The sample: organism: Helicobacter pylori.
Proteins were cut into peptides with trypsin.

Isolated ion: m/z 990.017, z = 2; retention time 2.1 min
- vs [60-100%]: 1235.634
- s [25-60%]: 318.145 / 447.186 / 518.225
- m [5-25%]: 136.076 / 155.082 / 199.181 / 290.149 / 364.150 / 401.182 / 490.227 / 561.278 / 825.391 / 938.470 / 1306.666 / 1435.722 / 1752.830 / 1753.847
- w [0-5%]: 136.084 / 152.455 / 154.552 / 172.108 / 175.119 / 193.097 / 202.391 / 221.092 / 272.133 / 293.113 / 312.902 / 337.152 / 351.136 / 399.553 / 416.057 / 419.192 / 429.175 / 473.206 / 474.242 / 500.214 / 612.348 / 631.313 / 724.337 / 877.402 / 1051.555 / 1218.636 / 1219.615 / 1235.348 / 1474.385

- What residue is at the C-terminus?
  Arginine [R].

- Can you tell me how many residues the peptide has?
  18 residues long.

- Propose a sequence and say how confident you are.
  LIPGYEAPSILTYSANNR
Assignment confidence: near certain, 99%

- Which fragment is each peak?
  * 136.08 = Imm-Y
* 155.08 = int(PG)
* 175.12 = y(1)
* 193.10 = int(GY-CO)
* 199.18 = a(2)
* 221.09 = int(GY)
* 272.13 = y(2)-NH3
* 293.11 = int(YE)
* 318.15 = int(PGY)
* 364.15 = int(YEA)
* 447.19 = int(PGYE)
* 474.24 = y(4)
* 518.23 = int(PGYEA)
* 561.28 = y(5)
* 724.34 = y(6)
* 825.39 = y(7)
* 938.47 = y(8)
* 1051.56 = y(9)
* 1235.63 = y(11)
* 1306.67 = y(12)
* 1435.72 = y(13)
* 1752.83 = y(16)
* 1753.85 = y(16)+i

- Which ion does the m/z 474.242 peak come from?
  m/z 474.242 is identified as y(4), representing the last 4 residues (ANNR), charge 1+.

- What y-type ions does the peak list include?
  y1, y4, y5, y6, y7, y8, y9, y11, y12, y13 and y16.

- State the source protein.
  Glutamine synthetase (glnA, P94845, Helicobacter pylori), residues 332 to 349.